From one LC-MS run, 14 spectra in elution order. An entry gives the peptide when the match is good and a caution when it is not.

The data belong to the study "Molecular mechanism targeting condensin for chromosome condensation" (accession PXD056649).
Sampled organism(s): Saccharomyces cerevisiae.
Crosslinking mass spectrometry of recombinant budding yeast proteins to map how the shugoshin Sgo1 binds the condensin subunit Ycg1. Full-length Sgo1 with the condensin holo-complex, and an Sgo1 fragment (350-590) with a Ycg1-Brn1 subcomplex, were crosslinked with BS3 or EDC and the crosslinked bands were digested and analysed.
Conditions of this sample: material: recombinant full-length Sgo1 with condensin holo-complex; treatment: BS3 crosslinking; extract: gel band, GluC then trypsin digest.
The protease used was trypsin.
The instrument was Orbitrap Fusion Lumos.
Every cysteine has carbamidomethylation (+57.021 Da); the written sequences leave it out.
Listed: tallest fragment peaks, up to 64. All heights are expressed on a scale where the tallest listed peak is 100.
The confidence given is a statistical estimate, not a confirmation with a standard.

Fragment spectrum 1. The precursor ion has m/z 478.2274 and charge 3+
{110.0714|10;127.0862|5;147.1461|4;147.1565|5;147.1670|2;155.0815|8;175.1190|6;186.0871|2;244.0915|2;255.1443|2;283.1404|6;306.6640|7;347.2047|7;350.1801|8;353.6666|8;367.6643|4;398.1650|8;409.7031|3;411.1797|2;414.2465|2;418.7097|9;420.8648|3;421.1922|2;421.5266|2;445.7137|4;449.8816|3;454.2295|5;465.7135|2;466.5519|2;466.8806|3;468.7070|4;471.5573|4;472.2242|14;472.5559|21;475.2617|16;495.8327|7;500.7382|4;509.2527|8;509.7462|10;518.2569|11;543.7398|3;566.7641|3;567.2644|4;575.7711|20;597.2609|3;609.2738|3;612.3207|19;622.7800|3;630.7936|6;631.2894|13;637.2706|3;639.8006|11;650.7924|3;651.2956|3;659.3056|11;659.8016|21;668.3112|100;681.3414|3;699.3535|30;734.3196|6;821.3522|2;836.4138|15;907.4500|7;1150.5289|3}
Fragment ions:
immonium H 110.0714
a2 127.0862
b2 155.0815
y1 175.1190
int GQ 186.0871
int QD 244.0915
a3 255.1443
b3 283.1404
y5++ 306.6640
y3 347.2047
y6++ 350.1801
b7++ 367.6643
b4 398.1650
y7-H2O++ 409.7031
b8++ 411.1797
y7++ 418.7097
y8-NH3++ 445.7137
y8++ 454.2295
precursor-H2O+++ 472.2242
precursor-NH3+++ 472.5559
y4 475.2617
y9-H2O++ 509.2527
y9-NH3++ 509.7462
y9++ 518.2569
b10++ 543.7398
y10-H2O++ 566.7641
y10-H2O++ isotope 567.2644
y10++ 575.7711
b6 597.2609
y5 612.3207
y11-H2O++ 630.7936
y11-NH3++ 631.2894
y11++ 639.8006
y12-H2O++ 659.3056
y12-NH3++ 659.8016
y12++ 668.3112
y6-H2O 681.3414
y6 699.3535
b7 734.3196
b8 821.3522
y7 836.4138
y8 907.4500
y10 1150.5289
Candidate: PGQDQAHSHQTAR, 99%
Protein: Serine/threonine-protein kinase HAL5 (HAL5, P38970); Observed mass: 1431.660 Da; Order taken from the database: T11-A12

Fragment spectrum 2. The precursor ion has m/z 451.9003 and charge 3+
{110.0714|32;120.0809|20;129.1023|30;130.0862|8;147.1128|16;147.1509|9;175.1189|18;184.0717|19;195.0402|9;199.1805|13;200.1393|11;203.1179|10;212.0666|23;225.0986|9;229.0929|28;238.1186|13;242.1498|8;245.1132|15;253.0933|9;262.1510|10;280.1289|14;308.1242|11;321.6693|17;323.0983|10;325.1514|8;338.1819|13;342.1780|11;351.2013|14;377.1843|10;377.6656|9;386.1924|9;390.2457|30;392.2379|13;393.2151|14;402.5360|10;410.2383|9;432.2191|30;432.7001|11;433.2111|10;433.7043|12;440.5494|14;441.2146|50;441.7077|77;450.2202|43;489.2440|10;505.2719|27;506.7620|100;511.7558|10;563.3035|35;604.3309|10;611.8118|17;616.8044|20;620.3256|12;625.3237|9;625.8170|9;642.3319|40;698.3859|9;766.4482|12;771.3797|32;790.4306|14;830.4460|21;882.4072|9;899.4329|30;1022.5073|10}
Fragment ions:
immonium H 110.0714
y1-H2O 129.1023
y1-NH3 130.0862
y1 147.1128
b2-NH3 212.0666
int HD-CO 225.0986
b2 229.0929
int IQ 242.1498
int HD 253.0933
y5++ 321.6693
b3-NH3 325.1514
b3 342.1780
y6-H2O++ 377.1843
y6++ 386.1924
y3 390.2457
y7-H2O++ 441.2146
y7-NH3++ 441.7077
y7++ 450.2202
y4 505.2719
y8++ 506.7620
y9++ 563.3035
y10-NH3++ 611.8118
y10++ 620.3256
y5 642.3319
y6 771.3797
y7-NH3 882.4072
y7 899.4329
Candidate: NNLIQEHDSRK, 99%
Protein: Condensin complex subunit 2 (BRN1, P38170); Observed mass: 1352.679 Da; Order taken from the database: S9-R10

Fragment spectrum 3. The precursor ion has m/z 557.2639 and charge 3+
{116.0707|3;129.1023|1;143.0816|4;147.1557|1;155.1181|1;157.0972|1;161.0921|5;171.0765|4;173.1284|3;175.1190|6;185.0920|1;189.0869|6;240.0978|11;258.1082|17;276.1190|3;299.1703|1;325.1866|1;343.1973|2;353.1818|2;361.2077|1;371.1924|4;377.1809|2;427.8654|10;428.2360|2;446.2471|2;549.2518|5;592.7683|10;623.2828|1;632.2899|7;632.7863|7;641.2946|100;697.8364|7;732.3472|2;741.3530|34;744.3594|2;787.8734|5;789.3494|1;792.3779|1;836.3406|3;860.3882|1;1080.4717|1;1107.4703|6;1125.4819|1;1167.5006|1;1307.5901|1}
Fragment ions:
int PS-CO 157.0972
a2 161.0921
b2-H2O 171.0765
y1 175.1190
int PS 185.0920
b2 189.0869
b3-H2O 258.1082
b3 276.1190
b4-H2O 371.1924
y3-H2O 428.2360
y3 446.2471
y10++ 549.2518
y11++ 592.7683
y12-H2O++ 632.2899
y12-NH3++ 632.7863
y12++ 641.2946
y13++ 697.8364
y14-H2O++ 732.3472
y14++ 741.3530
y7-NH3 789.3494
y8-NH3 860.3882
y10-NH3 1080.4717
y11-NH3 1167.5006
Candidate: STSLPSGYASSADRDR, 90%
Protein: GTPase-activating protein GYP1 (GYP1, Q08484); Observed mass: 1668.770 Da; Order taken from the database: S1-T2, G7-D13, R14-D15

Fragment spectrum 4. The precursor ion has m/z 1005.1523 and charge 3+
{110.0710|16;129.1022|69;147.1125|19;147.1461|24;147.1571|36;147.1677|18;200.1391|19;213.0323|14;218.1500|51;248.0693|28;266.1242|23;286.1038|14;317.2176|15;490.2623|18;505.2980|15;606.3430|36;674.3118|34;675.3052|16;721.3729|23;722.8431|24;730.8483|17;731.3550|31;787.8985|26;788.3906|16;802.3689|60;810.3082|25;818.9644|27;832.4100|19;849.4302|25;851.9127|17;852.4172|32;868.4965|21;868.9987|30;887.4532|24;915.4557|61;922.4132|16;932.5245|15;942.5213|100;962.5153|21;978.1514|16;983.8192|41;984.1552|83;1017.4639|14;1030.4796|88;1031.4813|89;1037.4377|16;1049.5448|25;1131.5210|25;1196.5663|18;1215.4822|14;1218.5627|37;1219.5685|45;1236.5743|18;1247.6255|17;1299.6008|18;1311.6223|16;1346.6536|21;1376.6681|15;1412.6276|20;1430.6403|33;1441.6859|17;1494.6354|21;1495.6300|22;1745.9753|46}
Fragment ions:
y1-H2O 129.1022
y1 147.1125
y2-H2O 200.1391
y2 218.1500
y3 317.2176
y5 505.2980
y6 606.3430
b6 674.3118
y7 721.3729
b13++ 730.8483
b13++ isotope 731.3550
b7 802.3689
y8-NH3 832.4100
y8 849.4302
b15++ 851.9127
b15++ isotope 852.4172
a8 887.4532
b8 915.4557
y9 962.5153
b18-NH3++ 1017.4639
b9 1030.4796
b9 isotope 1031.4813
y10 1049.5448
b10 1131.5210
b11 1218.5627
b11 isotope 1219.5685
b12 1346.6536
Candidate: TRSEAEQIDTSKNLENM[+15.9949]SIQDTSTVAK isolated at M+1, 85%; else TRSEAEQIDTSKNLEN[+0.9840]M[+15.9949]SIQDTSTVAK, 5%
Either deamidation, or the instrument picked a heavier isotope.
Protein: Condensin complex subunit 3 (YCG1, Q06680); Observed mass: 3012.435 Da (M+1 peak); Order taken from the database: T1-E6, L14-E15, N16-M17, S23-T24

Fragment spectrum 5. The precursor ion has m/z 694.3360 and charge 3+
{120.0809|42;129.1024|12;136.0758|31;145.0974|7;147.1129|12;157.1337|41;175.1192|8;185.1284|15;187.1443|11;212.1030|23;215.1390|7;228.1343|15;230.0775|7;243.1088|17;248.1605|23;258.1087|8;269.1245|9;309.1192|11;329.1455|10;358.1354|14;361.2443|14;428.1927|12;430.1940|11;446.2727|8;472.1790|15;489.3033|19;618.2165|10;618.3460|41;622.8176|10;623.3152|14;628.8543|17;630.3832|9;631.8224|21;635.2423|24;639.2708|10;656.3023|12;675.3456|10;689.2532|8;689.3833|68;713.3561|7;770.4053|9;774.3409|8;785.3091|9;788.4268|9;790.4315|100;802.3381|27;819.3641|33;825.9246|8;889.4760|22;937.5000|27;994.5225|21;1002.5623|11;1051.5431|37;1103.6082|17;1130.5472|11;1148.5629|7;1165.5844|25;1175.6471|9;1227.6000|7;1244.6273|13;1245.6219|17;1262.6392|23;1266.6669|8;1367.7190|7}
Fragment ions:
immonium F 120.0809
y1-H2O 129.1024
immonium Y 136.0758
y1 147.1129
a2 157.1337
b2 185.1284
int IT-CO 187.1443
int PN 212.1030
int IT 215.1390
int IN 228.1343
int DN 230.0775
int NQ 243.1088
y2 248.1605
int EQ 258.1087
int PNG 269.1245
int AEQ 329.1455
int NQD 358.1354
y3 361.2443
int TAEQ 430.1940
int NQDN 472.1790
y4 489.3033
y5 618.3460
y12-H2O++ 622.8176
y12-NH3++ 623.3152
y12++ 631.8224
b6-NH3 639.2708
b6 656.3023
y6 689.3833
y13++ 713.3561
y7 790.4315
b7-NH3 802.3381
b7 819.3641
y8 937.5000
y9 994.5225
y10 1051.5431
y11-NH3 1148.5629
y11 1165.5844
y12-H2O 1244.6273
y12-NH3 1245.6219
y12 1262.6392
Candidate: AINQDNYPNGGFTAEQITK, 99%
Protein: Glutamyl endopeptidase (sspA, P0C1U8); Observed mass: 2079.986 Da; Order taken from the database: A1-I2, N3-N6

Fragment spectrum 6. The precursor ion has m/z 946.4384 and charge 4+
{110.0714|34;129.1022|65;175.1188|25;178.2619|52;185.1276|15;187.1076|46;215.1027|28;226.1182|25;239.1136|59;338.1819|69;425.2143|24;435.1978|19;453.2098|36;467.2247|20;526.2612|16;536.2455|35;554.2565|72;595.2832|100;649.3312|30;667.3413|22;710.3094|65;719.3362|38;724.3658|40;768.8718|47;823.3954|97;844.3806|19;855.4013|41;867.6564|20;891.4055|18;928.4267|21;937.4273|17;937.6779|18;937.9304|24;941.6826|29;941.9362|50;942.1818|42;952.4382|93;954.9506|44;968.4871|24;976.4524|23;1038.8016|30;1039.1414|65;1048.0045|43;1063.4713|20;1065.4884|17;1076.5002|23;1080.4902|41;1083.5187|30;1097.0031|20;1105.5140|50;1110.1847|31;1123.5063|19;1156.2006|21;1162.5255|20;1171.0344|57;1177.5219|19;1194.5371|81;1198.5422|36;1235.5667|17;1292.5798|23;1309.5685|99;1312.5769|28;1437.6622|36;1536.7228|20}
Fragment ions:
immonium H 110.0714
y1 175.1188
a2 187.1076
b2 215.1027
int TH 239.1136
y2 338.1819
a4 425.2143
b4-H2O 435.1978
b4 453.2098
y3 467.2247
a5 526.2612
b5-H2O 536.2455
b5 554.2565
y4 595.2832
b6-H2O 649.3312
b6 667.3413
y5 710.3094
y11++ 719.3362
b7 724.3658
y12++ 768.8718
y6 823.3954
b8 855.4013
y7 952.4382
b9 968.4871
b28+++ 1063.4713
y8 1080.4902
b10 1083.5187
y9-NH3 1177.5219
y9 1194.5371
b11 1198.5422
y10 1309.5685
b12 1312.5769
y11 1437.6622
y12 1536.7228
Candidate: DVTHTLGMLDDNKM[+15.9949]DSVNEDVKN[+0.9840]NQELDQEYR, 80%; else DVTHTLGMLDDNKM[+15.9949]DSVNEDVKNN[+0.9840]QELDQEYR, 10%
Protein: Structural maintenance of chromosomes protein (SMC4, A7A0Z0); Observed mass: 3781.724 Da

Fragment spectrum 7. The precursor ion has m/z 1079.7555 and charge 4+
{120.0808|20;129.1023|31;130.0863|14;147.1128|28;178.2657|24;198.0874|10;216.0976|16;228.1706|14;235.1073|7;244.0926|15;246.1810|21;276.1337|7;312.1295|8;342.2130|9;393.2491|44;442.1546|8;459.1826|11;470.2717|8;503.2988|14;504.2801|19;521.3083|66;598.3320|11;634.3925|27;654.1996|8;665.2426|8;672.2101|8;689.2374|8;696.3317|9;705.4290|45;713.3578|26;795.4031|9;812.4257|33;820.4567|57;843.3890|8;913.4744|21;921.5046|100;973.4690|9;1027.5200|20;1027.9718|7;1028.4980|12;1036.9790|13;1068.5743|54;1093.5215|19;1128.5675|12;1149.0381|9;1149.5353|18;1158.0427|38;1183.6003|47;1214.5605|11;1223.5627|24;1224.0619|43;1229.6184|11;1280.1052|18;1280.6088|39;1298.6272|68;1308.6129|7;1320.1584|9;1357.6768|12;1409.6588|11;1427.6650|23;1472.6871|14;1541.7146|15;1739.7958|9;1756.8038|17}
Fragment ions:
immonium F 120.0808
y1-H2O 129.1023
y1-NH3 130.0863
y1 147.1128
int TN-H2O 198.0874
int TN 216.0976
b2 228.1706
int QD 244.0926
y2 246.1810
int QF 276.1337
b3 342.2130
y3 393.2491
int TQDN 459.1826
b4 470.2717
y4-H2O 503.2988
y4-NH3 504.2801
y4 521.3083
b6 598.3320
y5 634.3925
b7-NH3 696.3317
y6 705.4290
b7 713.3578
b8-NH3 795.4031
b8 812.4257
y7 820.4567
b9 913.4744
y8 921.5046
b10 1027.5200
b20-H2O++ 1027.9718
b20++ 1036.9790
y9 1068.5743
b21++ 1093.5215
b11 1128.5675
b22-H2O++ 1149.0381
b22-NH3++ 1149.5353
b22++ 1158.0427
y10 1183.6003
b23-H2O++ 1214.5605
b23++ 1223.5627
b23++ isotope 1224.0619
b12 1229.6184
b24++ 1280.1052
y11-H2O 1280.6088
y11 1298.6272
b25++ 1308.6129
b13 1357.6768
y12-H2O 1409.6588
y12 1427.6650
b14 1472.6871
y13 1541.7146
y16 1756.8038
Candidate: VKNQGADVTNTTQDNGGDKELEMIGGTNEDDFTDAIQFVK isolated at M+1, 98%
Protein: Condensin complex subunit 1 (YCS4, Q06156); Observed mass: 4314.993 Da (M+1 peak); Order taken from the database: V1-K2, G5-A6, N15-E20, G26-T27

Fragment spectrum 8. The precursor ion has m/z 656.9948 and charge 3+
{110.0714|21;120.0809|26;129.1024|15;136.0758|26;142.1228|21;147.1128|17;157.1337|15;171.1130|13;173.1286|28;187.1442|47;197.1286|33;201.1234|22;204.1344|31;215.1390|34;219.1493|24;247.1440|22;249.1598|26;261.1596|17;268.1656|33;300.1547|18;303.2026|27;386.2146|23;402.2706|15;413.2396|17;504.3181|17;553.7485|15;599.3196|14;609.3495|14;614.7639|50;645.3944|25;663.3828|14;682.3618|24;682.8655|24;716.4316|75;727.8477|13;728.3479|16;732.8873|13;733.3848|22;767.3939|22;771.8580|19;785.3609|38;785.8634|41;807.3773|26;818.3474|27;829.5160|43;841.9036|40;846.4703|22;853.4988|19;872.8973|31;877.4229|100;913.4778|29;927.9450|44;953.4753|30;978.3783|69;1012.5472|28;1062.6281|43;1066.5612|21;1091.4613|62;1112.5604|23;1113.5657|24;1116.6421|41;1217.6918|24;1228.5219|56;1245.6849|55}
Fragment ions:
immonium H 110.0714
a2 187.1442
b2-H2O 197.1286
b2 215.1390
b3-H2O 268.1656
int ALD 300.1547
y3 386.2146
int ALDL 413.2396
y10++ 614.7639
y12++ 727.8477
y12++ isotope 728.3479
y13++ 785.3609
y13++ isotope 785.8634
y7 818.3474
y14++ 841.9036
y15++ 877.4229
y16++ 927.9450
y8 978.3783
y9 1091.4613
y10 1228.5219
Candidate: LTALDLIHLCGMEDNPR isolated at M+1, 99%
Protein: RQC trigger complex helicase SLH1 (SLH1, P53327); Observed mass: 1967.963 Da (M+1 peak); Order taken from the database: G11-D14, N15-R17

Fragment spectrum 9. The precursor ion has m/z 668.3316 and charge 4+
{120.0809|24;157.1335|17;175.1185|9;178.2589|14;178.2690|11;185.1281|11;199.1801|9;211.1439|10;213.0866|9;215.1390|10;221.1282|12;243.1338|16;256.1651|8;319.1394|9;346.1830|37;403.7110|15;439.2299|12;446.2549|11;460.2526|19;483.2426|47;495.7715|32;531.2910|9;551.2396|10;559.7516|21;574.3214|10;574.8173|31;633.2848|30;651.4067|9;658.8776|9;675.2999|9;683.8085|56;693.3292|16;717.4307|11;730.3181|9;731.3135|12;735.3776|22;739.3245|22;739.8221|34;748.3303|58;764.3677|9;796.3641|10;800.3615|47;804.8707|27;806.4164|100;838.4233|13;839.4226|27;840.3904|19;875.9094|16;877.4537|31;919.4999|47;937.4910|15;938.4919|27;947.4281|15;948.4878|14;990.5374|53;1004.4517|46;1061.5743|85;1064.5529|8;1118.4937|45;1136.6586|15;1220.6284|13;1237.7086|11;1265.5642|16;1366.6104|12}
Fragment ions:
immonium F 120.0809
int AL-CO 157.1335
y1 175.1185
int AL 185.1281
a2 199.1801
int IE-CO 215.1390
int IE 243.1338
int ALA 256.1651
int FNG 319.1394
y3 346.1830
b7++ 403.7110
b8++ 460.2526
y4 483.2426
b9++ 495.7715
b10++ 531.2910
y9-NH3++ 551.2396
y9++ 559.7516
y10++ 633.2848
y11-NH3++ 675.2999
y11++ 683.8085
b6 735.3776
y12-H2O++ 739.3245
y12-NH3++ 739.8221
y12++ 748.3303
y13-NH3++ 796.3641
y6 800.3615
y13++ 804.8707
b7 806.4164
y14++ 840.3904
y15++ 875.9094
b8 919.4999
y7 947.4281
b9 990.5374
y8 1004.4517
b10 1061.5743
y9 1118.4937
y10 1265.5642
y11 1366.6104
Candidate: LINHEQALAAIETFNGFMWHGNR isolated at M+1, 99%
Protein: Uncharacterized RNA-binding protein YGR250C (YGR250C, P53316); Observed mass: 2669.297 Da (M+1 peak); Order taken from the database: L1-Q6, M18-W19, G21-N22

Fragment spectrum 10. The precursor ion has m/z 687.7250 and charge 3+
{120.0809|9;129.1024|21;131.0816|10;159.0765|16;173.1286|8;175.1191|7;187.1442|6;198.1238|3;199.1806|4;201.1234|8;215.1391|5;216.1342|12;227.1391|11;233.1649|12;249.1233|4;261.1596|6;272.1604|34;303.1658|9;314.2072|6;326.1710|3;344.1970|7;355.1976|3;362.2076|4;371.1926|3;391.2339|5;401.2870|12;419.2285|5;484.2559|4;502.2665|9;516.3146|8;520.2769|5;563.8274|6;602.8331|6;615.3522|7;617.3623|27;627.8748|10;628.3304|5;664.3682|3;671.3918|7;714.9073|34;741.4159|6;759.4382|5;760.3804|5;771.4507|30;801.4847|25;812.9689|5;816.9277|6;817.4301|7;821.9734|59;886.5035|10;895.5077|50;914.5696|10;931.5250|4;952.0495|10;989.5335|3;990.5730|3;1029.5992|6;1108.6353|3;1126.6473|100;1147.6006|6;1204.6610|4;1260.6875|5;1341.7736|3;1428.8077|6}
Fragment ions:
immonium F 120.0809
a2 131.0816
b2 159.0765
int IS-CO 173.1286
y1 175.1191
int TI-CO 187.1442
int SK-H2O 198.1238
int IS 201.1234
int TI 215.1391
int SK 216.1342
int LF-CO 233.1649
int FT 249.1233
int LF 261.1596
b3 272.1604
int SSK 303.1658
int PDI 326.1710
int LFT-H2O 344.1970
int LFT 362.2076
a4 391.2339
y3 401.2870
b4 419.2285
b5-H2O 502.2665
y4 516.3146
b5 520.2769
y10++ 563.8274
b6-H2O 615.3522
y5 617.3623
y11++ 627.8748
y12++ 671.3918
y13++ 714.9073
y14++ 771.4507
y7 801.4847
y15-H2O++ 812.9689
y15++ 821.9734
y16-H2O++ 886.5035
y16++ 895.5077
y8 914.5696
y17++ 952.0495
y9 1029.5992
y10-H2O 1108.6353
y10 1126.6473
b11 1147.6006
b12 1260.6875
y12 1341.7736
y13 1428.8077
Candidate: SALFTISSKPDILATDLIR, 99%
Protein: Condensin complex subunit 1 (YCS4, Q06156); Observed mass: 2060.153 Da; Order taken from the database: S1-A2, L13-A14

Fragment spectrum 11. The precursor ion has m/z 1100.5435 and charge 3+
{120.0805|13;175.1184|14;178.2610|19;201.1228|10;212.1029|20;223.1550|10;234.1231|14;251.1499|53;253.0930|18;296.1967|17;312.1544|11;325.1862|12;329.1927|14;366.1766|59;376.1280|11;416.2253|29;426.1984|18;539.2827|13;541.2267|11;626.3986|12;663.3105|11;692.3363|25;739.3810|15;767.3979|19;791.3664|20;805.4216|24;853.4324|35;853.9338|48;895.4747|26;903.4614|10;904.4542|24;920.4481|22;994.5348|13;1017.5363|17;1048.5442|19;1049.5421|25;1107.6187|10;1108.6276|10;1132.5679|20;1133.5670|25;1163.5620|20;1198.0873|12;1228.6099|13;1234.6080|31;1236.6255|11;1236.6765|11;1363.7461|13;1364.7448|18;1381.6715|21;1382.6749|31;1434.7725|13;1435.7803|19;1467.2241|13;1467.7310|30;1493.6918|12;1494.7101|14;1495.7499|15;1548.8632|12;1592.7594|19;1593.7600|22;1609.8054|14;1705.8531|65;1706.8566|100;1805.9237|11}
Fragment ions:
immonium F 120.0805
y1 175.1184
int PN 212.1029
a2 223.1550
b2 251.1499
int HD 253.0930
int PNL 325.1862
y3 329.1927
b3 366.1766
y4 416.2253
int PAEQ 426.1984
int PAEQI 539.2827
b6 663.3105
y6 692.3363
b7 791.3664
y7 805.4216
y15++ 853.4324
y15++ isotope 853.9338
b8 904.4542
y8 920.4481
b9 1017.5363
y9 1048.5442
y9 isotope 1049.5421
b10 1132.5679
b10 isotope 1133.5670
y10 1163.5620
y11 1234.6080
y12 1381.6715
y24++ 1382.6749
b13 1493.6918
b14 1592.7594
b14 isotope 1593.7600
y15 1705.8531
y15 isotope 1706.8566
Candidate: LHDPAEQILDMTEVPNLFADKDIFESPGR isolated at M+2, 90%; else LHDPAEQILDMTEVPN[+0.9840]LFADKDIFESPGR isolated at M+1, 10%
Either deamidation, or the instrument picked a heavier isotope.
Protein: BEM1-interacting protein 1 (BOI1, P38041); Observed mass: 3298.609 Da (M+2 peak); Order taken from the database: L1-H2, P4-A5, M11-E13, P15-L17, F24-E25, P27-G28

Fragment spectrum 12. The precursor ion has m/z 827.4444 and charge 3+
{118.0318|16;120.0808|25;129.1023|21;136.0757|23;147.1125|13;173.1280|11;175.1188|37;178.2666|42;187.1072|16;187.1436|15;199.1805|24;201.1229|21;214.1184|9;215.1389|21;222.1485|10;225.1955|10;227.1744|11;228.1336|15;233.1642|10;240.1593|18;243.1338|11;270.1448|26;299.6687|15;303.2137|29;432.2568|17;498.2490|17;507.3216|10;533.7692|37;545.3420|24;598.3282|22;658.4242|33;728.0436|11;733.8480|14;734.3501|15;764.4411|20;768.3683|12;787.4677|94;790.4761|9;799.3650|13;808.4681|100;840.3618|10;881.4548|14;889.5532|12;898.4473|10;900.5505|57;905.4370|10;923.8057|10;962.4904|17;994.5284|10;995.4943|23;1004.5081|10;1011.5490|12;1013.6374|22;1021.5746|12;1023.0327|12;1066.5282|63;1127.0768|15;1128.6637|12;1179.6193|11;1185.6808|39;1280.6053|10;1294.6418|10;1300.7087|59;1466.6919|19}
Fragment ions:
immonium F 120.0808
y1 175.1188
y5++ 299.6687
y5 598.3282
y7 808.4681
y9 1021.5746
Candidate: STSDSFGTPPVLGVLNVPLPPQTR isolated at M+1, 50%
Observed mass: 2479.311 Da (M+1 peak)

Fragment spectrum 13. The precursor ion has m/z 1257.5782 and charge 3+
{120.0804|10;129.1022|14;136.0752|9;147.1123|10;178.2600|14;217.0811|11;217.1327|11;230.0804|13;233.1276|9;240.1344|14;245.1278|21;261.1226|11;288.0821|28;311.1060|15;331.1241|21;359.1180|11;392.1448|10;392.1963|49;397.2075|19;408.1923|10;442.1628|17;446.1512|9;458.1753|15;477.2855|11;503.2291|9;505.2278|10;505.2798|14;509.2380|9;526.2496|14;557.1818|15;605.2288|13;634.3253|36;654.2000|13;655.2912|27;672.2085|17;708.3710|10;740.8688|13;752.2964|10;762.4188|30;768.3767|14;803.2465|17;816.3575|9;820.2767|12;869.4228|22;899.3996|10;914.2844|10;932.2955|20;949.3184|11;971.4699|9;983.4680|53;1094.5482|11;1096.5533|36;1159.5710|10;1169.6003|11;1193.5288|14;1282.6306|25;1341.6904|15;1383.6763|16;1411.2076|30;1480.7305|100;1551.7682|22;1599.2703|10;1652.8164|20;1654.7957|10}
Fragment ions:
immonium F 120.0804
y1-H2O 129.1022
immonium Y 136.0752
y1 147.1123
int SE 217.0811
int PF-CO 217.1327
int PY-CO 233.1276
int PF 245.1278
int PY 261.1226
b3 288.0821
a4 331.1241
b4 359.1180
int PFF 392.1963
y3 397.2075
int PYF 408.1923
b5 446.1512
int PFFI 505.2798
int PYFT 509.2380
y4 526.2496
b6-H2O 557.1818
int PFFIE 634.3253
y5 655.2912
b7-NH3 672.2085
y12++ 740.8688
int PFFIEK 762.4188
y6 768.3767
b8-NH3 803.2465
b8 820.2767
y7 869.4228
b9-NH3 932.2955
b9 949.3184
y8 983.4680
y18++ 1094.5482
y9 1096.5533
y10 1282.6306
y11 1383.6763
y23++ 1411.2076
y12 1480.7305
y13 1551.7682
y14 1652.8164
Candidate: GDDASENMEPFFIEKPYFTAPTWLNTIEESYK isolated at M+1, 99%
Protein: PAB1-binding protein 1 (PBP1, P53297); Observed mass: 3769.713 Da (M+1 peak); Order taken from the database: G1-D3, E6-M8, P10-E14, K15-F18, S30-Y31

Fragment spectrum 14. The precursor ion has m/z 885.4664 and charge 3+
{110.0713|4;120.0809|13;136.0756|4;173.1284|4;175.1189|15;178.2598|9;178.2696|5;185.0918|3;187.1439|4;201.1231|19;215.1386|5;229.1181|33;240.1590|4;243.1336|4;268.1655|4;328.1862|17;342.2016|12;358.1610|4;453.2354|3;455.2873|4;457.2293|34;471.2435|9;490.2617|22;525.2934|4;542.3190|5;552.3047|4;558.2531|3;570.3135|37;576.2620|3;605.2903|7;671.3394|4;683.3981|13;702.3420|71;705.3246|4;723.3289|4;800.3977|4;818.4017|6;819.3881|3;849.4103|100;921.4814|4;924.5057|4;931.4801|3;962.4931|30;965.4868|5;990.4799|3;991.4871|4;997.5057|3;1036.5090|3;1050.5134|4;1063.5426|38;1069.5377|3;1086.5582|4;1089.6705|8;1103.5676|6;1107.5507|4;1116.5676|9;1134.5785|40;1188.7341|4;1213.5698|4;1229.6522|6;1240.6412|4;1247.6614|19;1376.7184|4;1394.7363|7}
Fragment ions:
immonium F 120.0809
y1 175.1189
int TI-CO 187.1439
a2 201.1231
int TI 215.1386
b2 229.1181
int EL 243.1336
b3 328.1862
int LVE 342.2016
int LVEL 455.2873
b4 457.2293
y4 490.2617
a5 542.3190
b5-H2O 552.3047
b5 570.3135
y5 605.2903
b6 683.3981
y6 702.3420
y7 849.4103
b9-H2O 924.5057
y8 962.4931
y9 1063.5426
y10-H2O 1116.5676
y10 1134.5785
y11-H2O 1229.6522
b12-H2O 1240.6412
y11 1247.6614
y12-H2O 1376.7184
y12 1394.7363
Candidate: DLVELIGTTTNTFLATIFPDTVDR isolated at M+2, 99%
Protein: Myosin-5 (MYO5, Q04439); Observed mass: 2653.377 Da (M+2 peak); Order taken from the database: D1-L2, G7-T12, T21-D23